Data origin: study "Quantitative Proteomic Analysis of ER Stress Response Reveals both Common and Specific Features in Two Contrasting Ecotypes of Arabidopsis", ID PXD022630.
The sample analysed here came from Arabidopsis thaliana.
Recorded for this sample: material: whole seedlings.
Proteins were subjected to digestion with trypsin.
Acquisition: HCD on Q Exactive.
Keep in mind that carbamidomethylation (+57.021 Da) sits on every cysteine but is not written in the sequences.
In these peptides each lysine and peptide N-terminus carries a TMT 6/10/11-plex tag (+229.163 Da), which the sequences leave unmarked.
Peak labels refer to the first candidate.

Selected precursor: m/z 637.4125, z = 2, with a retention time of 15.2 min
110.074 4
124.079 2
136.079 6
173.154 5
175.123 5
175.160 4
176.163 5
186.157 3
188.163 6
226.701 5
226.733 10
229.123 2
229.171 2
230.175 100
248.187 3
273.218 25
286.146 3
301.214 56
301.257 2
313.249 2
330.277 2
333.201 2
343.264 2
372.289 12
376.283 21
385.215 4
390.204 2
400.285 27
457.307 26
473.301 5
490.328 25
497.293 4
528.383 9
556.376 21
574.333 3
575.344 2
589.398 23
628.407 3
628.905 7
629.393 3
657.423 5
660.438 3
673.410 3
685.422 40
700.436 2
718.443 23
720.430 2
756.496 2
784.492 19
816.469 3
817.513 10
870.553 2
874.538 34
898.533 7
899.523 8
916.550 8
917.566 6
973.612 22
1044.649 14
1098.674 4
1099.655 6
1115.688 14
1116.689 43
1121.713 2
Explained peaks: 229.12 int. VE; 230.18 tag ion; 273.22 a1; 286.15 int. GVE; 301.21 b1; 372.29 a2; 376.28 y1; 385.22 int. VGVE; 400.29 b2; 457.31 b3; 473.30 y2-NH3; 490.33 y2; 528.38 a4; 556.38 b4; 589.40 y3; 628.41 precursor-H2O++; 657.42 a5; 685.42 b5; 700.44 y4-H2O; 718.44 y4; 756.50 a6; 784.49 b6; 817.51 y5; 870.55 a7; 874.54 y6; 898.53 b7; 973.61 y7
Leading candidate: AVGVEVNK
Probability: 0.99
Modified residues: only the fixed ones; Formula: C51[13C]8H102N12[15N]2O16; Theoretical neutral mass: 1272.7807 Da; Share of listed intensity explained: 72%; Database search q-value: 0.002; Neutral mass: 1272.810 Da